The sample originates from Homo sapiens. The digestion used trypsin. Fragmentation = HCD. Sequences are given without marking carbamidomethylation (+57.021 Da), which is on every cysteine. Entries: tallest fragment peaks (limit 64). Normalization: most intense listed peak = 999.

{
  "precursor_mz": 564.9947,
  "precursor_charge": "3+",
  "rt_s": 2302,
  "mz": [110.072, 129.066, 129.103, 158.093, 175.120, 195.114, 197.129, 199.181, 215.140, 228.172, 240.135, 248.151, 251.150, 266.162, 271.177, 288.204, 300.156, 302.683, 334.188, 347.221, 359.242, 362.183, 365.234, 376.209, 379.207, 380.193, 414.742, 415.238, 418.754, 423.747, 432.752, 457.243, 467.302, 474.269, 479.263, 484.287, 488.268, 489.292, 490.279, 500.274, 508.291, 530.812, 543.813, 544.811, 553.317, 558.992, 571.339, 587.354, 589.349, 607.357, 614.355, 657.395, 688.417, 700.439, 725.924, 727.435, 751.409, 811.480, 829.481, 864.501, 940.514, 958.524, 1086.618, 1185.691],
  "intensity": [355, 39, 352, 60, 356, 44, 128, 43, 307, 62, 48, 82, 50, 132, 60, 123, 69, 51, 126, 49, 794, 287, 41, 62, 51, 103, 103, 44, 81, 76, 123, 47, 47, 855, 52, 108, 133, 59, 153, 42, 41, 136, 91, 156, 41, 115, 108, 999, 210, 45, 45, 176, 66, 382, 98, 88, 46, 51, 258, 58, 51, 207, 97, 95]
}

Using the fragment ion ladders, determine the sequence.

With a charge of 3+, the precursor at m/z 564.9947 amounts to 1691.962 Da as a neutral molecule.

For the y series, read from the C-terminus and start from water plus a proton (19.018):
y1 175.120: +156.102 = R
y2 288.204: +113.084 = L/I
y3 359.242: +71.038 = A
y4 474.269: +115.027 = D
y5 587.354: +113.085 = L/I
y6 700.439: +113.085 = L/I
y7 829.481: +129.042 = E
y8 958.524: +129.043 = E
y9 1086.618: +128.094 = K
y10 1185.691: +99.073 = V
Beyond the last y ion, up to the whole peptide (MH+): 507.28 = a stretch that the mass alone does not identify

Series: b; read from: N-terminus; start: a proton (1.007):
b 380.193: +379.186 = a stretch that the mass alone does not identify
b 508.291: +128.098 = K
b 607.357: +99.066 = V
b 864.501: +257.144 = a mass that would fit E + K, or R + T

Result: [379.186]KVKEELLDALR, incomplete where a mass is shown. Mass does not tell L from I, so L stands for either.

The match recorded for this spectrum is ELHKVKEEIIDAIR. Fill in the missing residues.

The gap of 379.186 is ELH, calculated 379.186.
The peptide's calculated mass is 1691.957 Da.

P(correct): 99%
Ions assigned: 110.07 -> immonium H | 158.09 -> y1-NH3 | 175.12 -> y1 | 215.14 -> a2 | 228.17 -> int KV | 251.15 -> int LH | 266.16 -> int HK | 271.18 -> y2-NH3 | 288.20 -> y2 | 300.16 -> int IDA | 359.24 -> y3 | 362.18 -> b3-H2O | 365.23 -> int HKV | 380.19 -> b3 | 423.75 -> b7-H2O++ | 432.75 -> b7++ | 457.24 -> y4-NH3 | 474.27 -> y4 | 484.29 -> y12+++ | 488.27 -> b8-H2O++ | 490.28 -> b4-H2O | 500.27 -> int KEEI | 508.29 -> b4 | 543.81 -> y9++ | 544.81 -> b9-H2O++ | 558.99 -> parent-H2O+++ | 587.35 -> y5 | 589.35 -> b5-H2O | 607.36 -> b5 | 657.40 -> y11++ | 700.44 -> y6 | 725.92 -> y12++ | 829.48 -> y7 | 864.50 -> b7 | 940.51 -> y8-H2O | 958.52 -> y8 | 1086.62 -> y9 | 1185.69 -> y10